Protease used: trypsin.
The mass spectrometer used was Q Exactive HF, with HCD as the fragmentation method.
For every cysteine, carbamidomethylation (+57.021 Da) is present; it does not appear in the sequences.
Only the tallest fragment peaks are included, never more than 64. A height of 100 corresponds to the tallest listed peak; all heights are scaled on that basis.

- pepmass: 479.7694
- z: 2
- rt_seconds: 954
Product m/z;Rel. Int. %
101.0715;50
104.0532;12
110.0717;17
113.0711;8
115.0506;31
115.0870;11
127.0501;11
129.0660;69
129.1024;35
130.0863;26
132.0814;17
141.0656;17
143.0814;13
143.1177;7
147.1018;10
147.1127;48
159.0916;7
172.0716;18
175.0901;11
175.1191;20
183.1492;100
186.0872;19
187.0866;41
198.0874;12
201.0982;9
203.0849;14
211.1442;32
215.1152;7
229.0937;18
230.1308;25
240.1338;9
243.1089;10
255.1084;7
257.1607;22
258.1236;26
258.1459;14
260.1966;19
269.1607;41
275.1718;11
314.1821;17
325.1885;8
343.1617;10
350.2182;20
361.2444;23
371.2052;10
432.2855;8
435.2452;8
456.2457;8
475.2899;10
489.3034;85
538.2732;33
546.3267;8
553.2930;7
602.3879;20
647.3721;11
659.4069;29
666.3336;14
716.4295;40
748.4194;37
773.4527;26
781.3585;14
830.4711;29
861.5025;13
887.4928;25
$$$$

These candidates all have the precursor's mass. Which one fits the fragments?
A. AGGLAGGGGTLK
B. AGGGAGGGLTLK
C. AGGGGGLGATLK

C.

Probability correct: 0.99
What each peak is: 489.3034 is y5; 129.0660 is b2; 101.0715 is a2; 147.1127 is y1; 716.4295 is y8; 129.1024 is y1-H2O; 830.4711 is y10; 659.4069 is y7; 130.0863 is y1-NH3; 773.4527 is y9; 887.4928 is y11; 361.2444 is y3; 602.3879 is y6; 260.1966 is y2; 186.0872 is b3; 229.0937 is int(GGGG); 172.0716 is int(GGG); 243.1089 is b4; 435.2452 is y11-H2O(2+); 432.2855 is y4; 215.1152 is a4